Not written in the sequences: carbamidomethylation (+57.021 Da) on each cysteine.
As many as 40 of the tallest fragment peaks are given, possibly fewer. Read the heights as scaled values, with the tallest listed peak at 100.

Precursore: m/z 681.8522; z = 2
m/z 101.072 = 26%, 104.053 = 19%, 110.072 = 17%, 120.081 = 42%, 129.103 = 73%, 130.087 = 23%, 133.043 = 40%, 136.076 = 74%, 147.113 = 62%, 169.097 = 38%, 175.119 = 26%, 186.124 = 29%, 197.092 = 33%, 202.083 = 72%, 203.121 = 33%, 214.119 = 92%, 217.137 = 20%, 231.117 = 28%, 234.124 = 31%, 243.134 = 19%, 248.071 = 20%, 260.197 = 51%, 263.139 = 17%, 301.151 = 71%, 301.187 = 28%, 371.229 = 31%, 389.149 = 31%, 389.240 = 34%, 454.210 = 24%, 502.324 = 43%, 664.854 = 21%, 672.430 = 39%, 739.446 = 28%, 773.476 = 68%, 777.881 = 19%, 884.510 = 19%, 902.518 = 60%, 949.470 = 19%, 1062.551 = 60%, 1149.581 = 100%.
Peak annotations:
147.113  y1
260.197  y2
389.240  y3
502.324  y4
672.430  y6
773.476  y7
902.518  y8
1062.551  y9
1149.581  y10
214.119  b2
301.151  b3
129.103  y1-18
130.087  y1-17
371.229  y3-18
884.510  y8-18
197.092  b2-17
186.124  a2
202.083  internal NS
243.134  internal IE
248.071  internal SC
133.043  imm. C(cam)
Assignment: VNSCETGLIELK
Confidence: very strong
Not ruled out: none
Modified residues: only the fixed ones
Calculated mass: 1361.6861 Da
Error: +2.8 ppm
Explained intensity: 66%

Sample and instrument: The sample is from Actinia fragacea. Experimental condition: extract: SDT buffer protein extract, trypsin digest. Enzymatic digestion was performed using trypsin. Precursors were fragmented using HCD; instrument: Q Exactive HF.